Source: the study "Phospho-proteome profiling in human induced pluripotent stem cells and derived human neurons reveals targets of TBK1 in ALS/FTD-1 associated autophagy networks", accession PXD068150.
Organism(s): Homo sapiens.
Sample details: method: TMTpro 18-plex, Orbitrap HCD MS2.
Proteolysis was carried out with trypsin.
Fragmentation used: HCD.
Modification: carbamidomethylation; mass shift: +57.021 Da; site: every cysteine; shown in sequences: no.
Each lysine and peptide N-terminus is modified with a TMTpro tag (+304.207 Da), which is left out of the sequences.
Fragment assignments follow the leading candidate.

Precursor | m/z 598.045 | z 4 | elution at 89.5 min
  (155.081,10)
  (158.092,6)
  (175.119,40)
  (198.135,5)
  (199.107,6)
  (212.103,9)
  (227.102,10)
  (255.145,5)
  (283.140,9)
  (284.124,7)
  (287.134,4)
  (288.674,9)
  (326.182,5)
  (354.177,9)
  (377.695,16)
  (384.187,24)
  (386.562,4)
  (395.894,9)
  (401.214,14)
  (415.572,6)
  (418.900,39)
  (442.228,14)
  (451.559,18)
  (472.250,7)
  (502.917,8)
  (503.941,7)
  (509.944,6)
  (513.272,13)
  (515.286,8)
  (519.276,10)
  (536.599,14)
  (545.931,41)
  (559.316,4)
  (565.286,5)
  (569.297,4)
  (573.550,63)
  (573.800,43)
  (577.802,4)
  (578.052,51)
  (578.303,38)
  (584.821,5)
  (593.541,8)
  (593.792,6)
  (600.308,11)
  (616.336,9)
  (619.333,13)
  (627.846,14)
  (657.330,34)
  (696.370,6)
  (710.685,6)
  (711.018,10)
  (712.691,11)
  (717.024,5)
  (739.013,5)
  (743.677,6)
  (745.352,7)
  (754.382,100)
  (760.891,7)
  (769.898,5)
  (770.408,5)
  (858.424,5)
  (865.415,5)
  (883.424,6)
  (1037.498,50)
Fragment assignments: 155.08 [internal-GP]; 158.09 [y1-NH3]; 175.12 [y1]; 199.11 [internal-EP-CO]; 212.10 [internal-GPG]; 227.10 [internal-EP]; 283.14 [internal-PGGA]; 284.12 [internal-PGE]; 287.13 [y2-NH3]; 288.67 [b2²⁺]; 354.18 [internal-PGGAA]; 377.70 [y8²⁺]; 384.19 [y3-NH3]; 395.89 [b8³⁺]; 401.21 [y3]; 451.56 [b9³⁺]; 472.25 [y4]; 502.92 [b11³⁺]; 515.29 [b7²⁺]; 545.93 [b12³⁺]; 559.32 [b2-NH3]; 573.55 [precursor-H3PO4⁴⁺]; 573.80 [precursor-H3PO4⁴⁺+i]; 584.82 [b8-NH3²⁺]; 593.54 [precursor-H2O⁴⁺]; 593.79 [precursor-NH3⁴⁺]; 600.31 [y6]; 616.34 [b3-NH3]; 627.85 [b9-H3PO4²⁺]; 657.33 [y7]; 739.01 [b19³⁺]; 745.35 [b11-NH3²⁺]; 754.38 [y8]; 770.41 [b5-NH3]; 865.42 [y9-H2O]; 883.42 [y9]; 1037.50 [y11]
Putative peptide: RDGPGLERS[Phospho]PGEPGGAAPER 0.99
Monoisotopic mass: 2388.1508 Da | Share of listed intensity explained: 68% | Bond coverage: 11 of 19 | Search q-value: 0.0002 | Organism: Homo sapiens